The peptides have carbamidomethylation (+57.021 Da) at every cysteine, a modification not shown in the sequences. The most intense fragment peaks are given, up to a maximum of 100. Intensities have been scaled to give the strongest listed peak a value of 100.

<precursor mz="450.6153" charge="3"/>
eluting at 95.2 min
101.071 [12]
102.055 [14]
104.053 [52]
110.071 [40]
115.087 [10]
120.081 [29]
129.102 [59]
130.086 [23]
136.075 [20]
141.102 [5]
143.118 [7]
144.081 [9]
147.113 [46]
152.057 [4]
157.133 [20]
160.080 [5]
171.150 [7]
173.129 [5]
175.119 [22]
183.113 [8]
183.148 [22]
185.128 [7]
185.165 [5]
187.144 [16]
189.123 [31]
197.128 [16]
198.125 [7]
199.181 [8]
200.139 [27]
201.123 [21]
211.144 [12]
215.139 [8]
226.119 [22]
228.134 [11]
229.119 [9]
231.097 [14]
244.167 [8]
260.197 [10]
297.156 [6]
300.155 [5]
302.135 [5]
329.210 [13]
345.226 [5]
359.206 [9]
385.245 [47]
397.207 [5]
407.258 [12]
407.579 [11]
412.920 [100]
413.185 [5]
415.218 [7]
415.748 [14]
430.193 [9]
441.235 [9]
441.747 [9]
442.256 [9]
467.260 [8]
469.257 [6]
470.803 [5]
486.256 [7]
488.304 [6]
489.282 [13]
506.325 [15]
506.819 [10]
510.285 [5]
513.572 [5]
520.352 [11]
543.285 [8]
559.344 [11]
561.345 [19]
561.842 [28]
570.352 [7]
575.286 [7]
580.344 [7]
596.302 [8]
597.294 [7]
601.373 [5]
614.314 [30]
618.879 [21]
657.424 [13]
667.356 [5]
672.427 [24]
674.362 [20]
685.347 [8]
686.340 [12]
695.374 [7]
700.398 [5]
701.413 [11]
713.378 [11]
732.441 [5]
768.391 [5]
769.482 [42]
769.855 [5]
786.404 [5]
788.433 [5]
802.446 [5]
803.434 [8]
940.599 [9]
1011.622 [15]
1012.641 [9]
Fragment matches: 101.071 -> Q immonium, 110.071 -> H immonium, 120.081 -> F immonium, 129.102 -> y1-H2O, 130.086 -> y1-NH3, 147.113 -> y1, 183.148 -> a2, 211.144 -> b2, 260.197 -> y2, 297.156 -> internal-PQA, 329.210 -> y5²⁺, 412.920 -> y11³⁺, 415.748 -> b8²⁺, 467.260 -> b5, 470.803 -> y8²⁺, 506.325 -> y9²⁺, 520.352 -> y4, 561.842 -> y10-NH3²⁺, 570.352 -> y10²⁺, 580.344 -> b6, 618.879 -> y11²⁺, 940.599 -> y8, 1011.622 -> y9
Best match: LPQAGLLHLFIK, tentative; LPQAGILHLFIK, tentative
The sequence fits with Ile and with Leu.

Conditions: enzyme=trypsin. The instrument was Orbitrap Exploris 480, and the fragmentation method was HCD.